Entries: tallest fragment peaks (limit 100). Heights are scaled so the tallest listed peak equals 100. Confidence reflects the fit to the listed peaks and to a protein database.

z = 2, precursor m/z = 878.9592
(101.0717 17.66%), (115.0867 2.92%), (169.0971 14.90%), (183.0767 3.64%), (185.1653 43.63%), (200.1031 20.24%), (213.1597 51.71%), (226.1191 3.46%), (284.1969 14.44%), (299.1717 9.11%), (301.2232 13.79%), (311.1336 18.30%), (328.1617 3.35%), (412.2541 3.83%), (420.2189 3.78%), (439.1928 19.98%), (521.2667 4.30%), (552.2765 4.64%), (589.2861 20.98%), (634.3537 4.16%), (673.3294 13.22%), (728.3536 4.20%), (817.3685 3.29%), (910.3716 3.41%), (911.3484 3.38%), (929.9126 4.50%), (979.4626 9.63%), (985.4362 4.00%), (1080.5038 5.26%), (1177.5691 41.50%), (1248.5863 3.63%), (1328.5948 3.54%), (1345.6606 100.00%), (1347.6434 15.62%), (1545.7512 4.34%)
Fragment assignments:
  101.0717 immonium Q
  169.0971 internal PA
  185.1653 a2
  200.1031 internal AQ
  213.1597 b2
  226.1191 internal QP
  284.1969 b3
  299.1717 internal VAQ
  412.2541 b4
  420.2189 y4
  521.2667 y5
  589.2861 y11 2+
  634.3537 y6
  673.3294 y13 2+
  728.3536 y14-H2O 2+
  979.4626 y9
  1080.5038 y10
  1177.5691 y11
  1248.5863 y12
  1345.6606 y13
Putative IDs:
- LVAQPAPTSEELTSASR (0.99)
Modified residues: none | Calculated monoisotopic mass: 1755.9003 Da | Error: +2.0 ppm | Intensity explained: 78% | Bond coverage: 10 of 16 | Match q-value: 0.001 | Protein: Alpha-2-macroglobulin (A2M, A0A8C0PDB0) | Position in protein: 1218-1234 | Protein's organism: Canis lupus | Measured neutral mass: 1755.904 Da | Peptide ends: one end was not made by the enzyme

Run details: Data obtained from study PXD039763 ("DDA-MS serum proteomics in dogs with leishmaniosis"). In terms of species, the sample is from Canis lupus familiaris. Recorded for this sample: material: serum; extract: SCX elution 100 mM NH4HCO3. The protease here was trypsin. Data were collected on Q Exactive.